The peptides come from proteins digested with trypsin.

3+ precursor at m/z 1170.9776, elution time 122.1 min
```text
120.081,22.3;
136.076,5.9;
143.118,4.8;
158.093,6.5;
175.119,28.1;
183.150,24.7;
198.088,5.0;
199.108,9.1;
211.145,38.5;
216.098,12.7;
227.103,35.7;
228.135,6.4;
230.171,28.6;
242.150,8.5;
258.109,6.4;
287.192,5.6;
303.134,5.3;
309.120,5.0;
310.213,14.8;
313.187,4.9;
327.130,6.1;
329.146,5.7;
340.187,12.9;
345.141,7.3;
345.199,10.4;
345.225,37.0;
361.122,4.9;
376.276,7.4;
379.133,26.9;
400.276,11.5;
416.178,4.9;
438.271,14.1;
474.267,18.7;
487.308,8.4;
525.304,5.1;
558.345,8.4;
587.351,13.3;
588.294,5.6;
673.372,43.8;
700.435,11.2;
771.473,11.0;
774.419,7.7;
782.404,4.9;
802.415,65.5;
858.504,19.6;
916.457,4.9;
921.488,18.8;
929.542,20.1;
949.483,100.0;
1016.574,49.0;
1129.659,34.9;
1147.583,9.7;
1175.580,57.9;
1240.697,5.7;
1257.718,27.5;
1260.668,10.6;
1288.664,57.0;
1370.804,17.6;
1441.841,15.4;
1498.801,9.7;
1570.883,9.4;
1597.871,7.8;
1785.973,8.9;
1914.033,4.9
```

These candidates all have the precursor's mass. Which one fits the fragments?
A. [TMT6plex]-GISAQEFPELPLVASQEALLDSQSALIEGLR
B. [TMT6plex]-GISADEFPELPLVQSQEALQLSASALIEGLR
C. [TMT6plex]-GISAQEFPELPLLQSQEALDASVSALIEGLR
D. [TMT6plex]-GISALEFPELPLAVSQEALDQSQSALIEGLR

Option B. Ion matches (b and y): 11 for A, 27 for B, 11 for C and 11 for D.

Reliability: very high
Peak identities:
120.08 Imm-F
158.09 y1-NH3
175.12 y1
183.15 internal LP-CO
198.09 internal QS-H2O
199.11 internal PE-CO
211.15 internal LP
216.10 internal QS
227.10 internal PE
228.14 internal VQ
230.17 whole tag
242.15 internal LQ
258.11 internal QE
287.19 b1
310.21 internal PLV
313.19 internal ALQ
327.13 internal SQE-H2O
329.15 internal QEA
340.19 internal PEL
345.14 internal SQE
345.23 y3
400.28 b2
416.18 internal SQEA
438.27 internal PLVQ
474.27 y4
487.31 b3
525.30 internal PLVQS
558.35 b4
587.35 y5
673.37 b5
700.44 y6
771.47 y7
774.42 a6
802.42 b6
858.50 y8
921.49 a7
929.54 y9
949.48 b7
1016.57 y10
1129.66 y11
1147.58 a9
1175.58 b9
1240.70 y12-NH3
1257.72 y12
1260.67 a10
1288.66 b10
1370.80 y13
1441.84 y14
1498.80 b12
1570.88 y15
1597.87 b13
1785.97 y17
1914.03 y18